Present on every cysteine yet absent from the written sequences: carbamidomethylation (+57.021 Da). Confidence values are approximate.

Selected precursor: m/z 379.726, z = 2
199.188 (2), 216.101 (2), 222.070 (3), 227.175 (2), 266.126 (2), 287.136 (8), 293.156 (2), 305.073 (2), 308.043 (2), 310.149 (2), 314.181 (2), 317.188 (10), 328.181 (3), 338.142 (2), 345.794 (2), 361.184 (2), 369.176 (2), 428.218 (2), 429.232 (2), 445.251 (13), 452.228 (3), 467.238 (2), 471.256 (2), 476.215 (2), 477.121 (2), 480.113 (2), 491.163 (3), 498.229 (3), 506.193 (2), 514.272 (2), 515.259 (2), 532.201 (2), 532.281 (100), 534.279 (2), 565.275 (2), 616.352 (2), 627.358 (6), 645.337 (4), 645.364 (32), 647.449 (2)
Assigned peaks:
y3 317.188
y4 445.251
y5 532.281
y6 645.364
b2 227.175
y4-NH3 428.218
y5-H2O 514.272
y5-NH3 515.259
y6-H2O 627.358
y6-H2O++ 314.181
int. SQA 287.136
Top candidate: LLSQAAR
Probability correct: 98%
Other possibilities: n/a
Formula: C32H59N11O10; Calculated mass: 757.4446 Da; Matched intensity: 74%; Bond coverage: 4 of 6; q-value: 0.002; Neutral mass: 757.437 Da; Order taken from the database: A5-R7

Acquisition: Source species: Bos taurus. Experimental condition: strain: Holstein (donor dams); material: pooled embryos; setting: developed in vivo; time: 8-12 cell stage. Digestion protease: trypsin. Measurements were performed with timsTOF Pro as the instrument.